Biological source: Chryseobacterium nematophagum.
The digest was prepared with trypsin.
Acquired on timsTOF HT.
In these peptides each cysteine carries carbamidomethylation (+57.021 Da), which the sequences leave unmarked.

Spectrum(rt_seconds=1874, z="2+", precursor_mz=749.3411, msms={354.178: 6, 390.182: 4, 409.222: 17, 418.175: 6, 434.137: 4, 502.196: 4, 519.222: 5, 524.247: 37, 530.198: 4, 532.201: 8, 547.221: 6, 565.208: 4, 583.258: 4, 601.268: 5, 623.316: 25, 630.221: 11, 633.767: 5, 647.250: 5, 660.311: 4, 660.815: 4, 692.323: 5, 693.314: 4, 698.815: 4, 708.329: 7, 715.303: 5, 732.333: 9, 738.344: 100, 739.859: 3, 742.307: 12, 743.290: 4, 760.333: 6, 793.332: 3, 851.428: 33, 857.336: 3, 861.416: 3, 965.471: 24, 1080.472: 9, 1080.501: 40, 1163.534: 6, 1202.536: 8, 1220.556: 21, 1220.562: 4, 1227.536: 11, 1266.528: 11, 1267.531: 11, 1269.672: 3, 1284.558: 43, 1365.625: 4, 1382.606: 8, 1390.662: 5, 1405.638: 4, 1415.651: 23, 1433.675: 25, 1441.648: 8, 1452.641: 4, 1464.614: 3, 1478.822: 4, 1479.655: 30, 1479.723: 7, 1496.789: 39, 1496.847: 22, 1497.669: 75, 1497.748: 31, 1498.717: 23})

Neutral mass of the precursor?
The value is 1496.668 Da, the product of (m/z − 1.00728) and 2.

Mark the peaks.
- 354.178: b5-CH4SO
- 390.182: a5
- 409.222: y3
- 418.175: b5
- 434.137: int. GM[+15.9949]DN
- 524.247: y4
- 623.316: y5
- 630.221: b7-NH3
- 647.250: b7
- 692.323: y12++
- 732.333: a8
- 738.344: y6
- 760.333: b8
- 851.428: y7
- 965.471: y8
- 1080.501: y9
- 1163.534: y10-CH4SO
- 1220.562: y11-CH4SO
- 1227.536: y10
- 1267.531: y11-NH3
- 1284.558: y11
- 1365.625: y12-H2O
- 1497.669: precursor

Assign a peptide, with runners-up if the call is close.
GGVGM[+15.9949]DNIDVDYAR, probability 0.99

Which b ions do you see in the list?
b5, b7 and b8.